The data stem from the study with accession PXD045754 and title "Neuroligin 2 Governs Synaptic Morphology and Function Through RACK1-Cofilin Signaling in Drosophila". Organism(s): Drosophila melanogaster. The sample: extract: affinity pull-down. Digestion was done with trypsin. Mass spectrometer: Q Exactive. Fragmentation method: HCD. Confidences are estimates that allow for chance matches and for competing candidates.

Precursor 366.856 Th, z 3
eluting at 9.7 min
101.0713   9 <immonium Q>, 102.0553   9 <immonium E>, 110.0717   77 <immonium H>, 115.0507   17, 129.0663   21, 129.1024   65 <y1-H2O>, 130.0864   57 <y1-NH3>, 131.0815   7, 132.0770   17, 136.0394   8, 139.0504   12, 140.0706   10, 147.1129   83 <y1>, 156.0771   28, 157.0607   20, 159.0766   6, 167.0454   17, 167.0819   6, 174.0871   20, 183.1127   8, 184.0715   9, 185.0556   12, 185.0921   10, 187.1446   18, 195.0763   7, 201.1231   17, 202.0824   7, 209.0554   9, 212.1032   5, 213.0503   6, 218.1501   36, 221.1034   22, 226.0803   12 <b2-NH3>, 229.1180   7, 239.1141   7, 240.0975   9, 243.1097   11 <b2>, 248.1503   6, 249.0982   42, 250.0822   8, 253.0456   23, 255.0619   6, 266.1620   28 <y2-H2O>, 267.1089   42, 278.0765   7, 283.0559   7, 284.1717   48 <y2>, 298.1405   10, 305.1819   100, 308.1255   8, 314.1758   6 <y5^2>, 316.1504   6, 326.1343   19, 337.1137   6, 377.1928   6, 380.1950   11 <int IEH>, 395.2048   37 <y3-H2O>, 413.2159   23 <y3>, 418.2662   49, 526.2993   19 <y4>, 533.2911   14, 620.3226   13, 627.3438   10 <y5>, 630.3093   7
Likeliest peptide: NQQTTIEHK 0.99
PTMs: none
Theoretical neutral mass: 1097.5465 Da
Matched intensity: 40%
Bonds covered: 6 of 8
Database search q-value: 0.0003
Observed mass: 1097.546 Da
Residues whose order the peaks leave open: N1-Q2, Q3-T4